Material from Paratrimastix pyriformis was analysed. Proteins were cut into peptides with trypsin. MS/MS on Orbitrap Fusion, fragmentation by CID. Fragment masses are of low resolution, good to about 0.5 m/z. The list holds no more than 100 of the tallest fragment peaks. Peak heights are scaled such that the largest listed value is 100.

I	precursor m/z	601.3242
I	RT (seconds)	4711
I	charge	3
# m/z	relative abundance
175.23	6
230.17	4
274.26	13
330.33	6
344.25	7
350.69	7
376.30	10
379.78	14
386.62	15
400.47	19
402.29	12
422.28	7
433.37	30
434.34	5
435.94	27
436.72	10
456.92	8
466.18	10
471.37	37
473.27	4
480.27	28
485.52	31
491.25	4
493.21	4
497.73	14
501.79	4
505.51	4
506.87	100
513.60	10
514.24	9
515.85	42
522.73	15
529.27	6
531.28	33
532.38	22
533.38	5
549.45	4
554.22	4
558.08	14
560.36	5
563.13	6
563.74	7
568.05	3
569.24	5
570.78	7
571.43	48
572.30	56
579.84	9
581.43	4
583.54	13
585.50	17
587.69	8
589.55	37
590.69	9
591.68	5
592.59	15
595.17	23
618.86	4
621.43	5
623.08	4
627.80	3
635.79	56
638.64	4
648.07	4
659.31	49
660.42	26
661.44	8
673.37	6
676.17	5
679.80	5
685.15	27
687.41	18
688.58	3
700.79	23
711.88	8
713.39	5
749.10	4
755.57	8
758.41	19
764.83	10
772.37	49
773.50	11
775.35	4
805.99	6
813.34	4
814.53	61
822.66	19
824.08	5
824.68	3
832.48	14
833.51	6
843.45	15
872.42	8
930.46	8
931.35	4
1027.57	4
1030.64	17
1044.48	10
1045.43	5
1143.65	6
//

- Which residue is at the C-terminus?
  R (arginine).

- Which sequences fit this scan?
  (tmt)-TLNEANSALQEQVR
Estimated confidence: firm, 99%

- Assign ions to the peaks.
  175.23 (y_1) | 274.26 (y_2) | 402.29 (y_3) | 422.28 (y_7++) | 456.92 (y_8-H2O++) | 466.18 (y_8++) | 471.37 (b_7-H2O++) | 480.27 (b_7++) | 506.87 (b_8-H2O++) | 515.85 (b_8++) | 522.73 (y_9++) | 531.28 (y_4) | 572.30 (b_9++) | 659.31 (y_5) | 660.42 (y_5 M+1) | 679.80 (y_12++) | 687.41 (b_4) | 688.58 (b_4 M+1) | 700.79 (b_11++) | 758.41 (b_5) | 764.83 (b_12++) | 772.37 (y_6) | 773.50 (y_6 M+1) | 814.53 (b_13++) | 843.45 (y_7) | 872.42 (b_6) | 930.46 (y_8) | 931.35 (y_8 M+1) | 1030.64 (b_8) | 1044.48 (y_9) | 1045.43 (y_9 M+1) | 1143.65 (b_9)

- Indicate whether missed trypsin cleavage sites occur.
  No.

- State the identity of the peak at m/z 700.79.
  Identity of m/z 700.79: b_11++ - the first 11 residues (TLNEANSALQE), charge 2+.

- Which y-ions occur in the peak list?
  y1, y2, y3, y4, y5, y6, y7, y8, y9 and y12.